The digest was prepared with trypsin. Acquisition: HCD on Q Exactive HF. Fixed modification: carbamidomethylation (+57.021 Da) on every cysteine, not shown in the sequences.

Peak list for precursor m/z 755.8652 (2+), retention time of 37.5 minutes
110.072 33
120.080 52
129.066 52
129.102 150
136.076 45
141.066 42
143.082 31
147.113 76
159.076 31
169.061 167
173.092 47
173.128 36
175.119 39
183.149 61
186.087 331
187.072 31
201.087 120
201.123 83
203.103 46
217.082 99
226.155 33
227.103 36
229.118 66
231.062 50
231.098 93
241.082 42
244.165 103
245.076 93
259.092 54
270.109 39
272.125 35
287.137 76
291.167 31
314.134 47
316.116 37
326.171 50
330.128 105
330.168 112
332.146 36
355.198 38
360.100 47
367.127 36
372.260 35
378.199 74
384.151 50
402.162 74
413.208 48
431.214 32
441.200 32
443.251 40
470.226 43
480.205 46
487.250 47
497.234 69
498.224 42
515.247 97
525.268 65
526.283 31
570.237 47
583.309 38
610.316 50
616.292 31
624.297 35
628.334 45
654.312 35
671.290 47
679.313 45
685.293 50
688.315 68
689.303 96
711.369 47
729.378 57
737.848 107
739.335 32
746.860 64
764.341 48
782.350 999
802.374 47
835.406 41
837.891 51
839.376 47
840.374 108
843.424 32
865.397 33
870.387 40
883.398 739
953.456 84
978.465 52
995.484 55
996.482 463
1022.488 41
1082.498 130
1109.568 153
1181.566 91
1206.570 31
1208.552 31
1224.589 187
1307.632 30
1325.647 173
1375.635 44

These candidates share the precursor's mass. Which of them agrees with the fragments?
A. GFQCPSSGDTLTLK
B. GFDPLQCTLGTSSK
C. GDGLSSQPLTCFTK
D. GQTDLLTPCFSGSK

Option D, GQTDLLTPCFSGSK.

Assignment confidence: 99%
Peak assignments: imm. F = 120.080; y1-H2O = 129.102; y1 = 147.113; b2-NH3 = 169.061; b2 = 186.087; int(DL-CO) = 201.123; int(TD) = 217.082; int(DL) = 229.118; b3-NH3 = 270.109; b3 = 287.137; y3 = 291.167; int(TDL) = 330.168; y4 = 378.199; b4-H2O = 384.151; b4 = 402.162; int(TDLL) = 443.251; a5 = 487.250; b5-H2O = 497.234; b5-NH3 = 498.224; b5 = 515.247; y5 = 525.268; b6-H2O = 610.316; b6 = 628.334; y6 = 685.293; b7-H2O = 711.369; b7 = 729.378; precursor-H2O++ = 746.860; y7-H2O = 764.341; y7 = 782.350; y8 = 883.398; y9-H2O = 978.465; y9 = 996.482; y10 = 1109.568; y11 = 1224.589; y12-H2O = 1307.632; y12 = 1325.647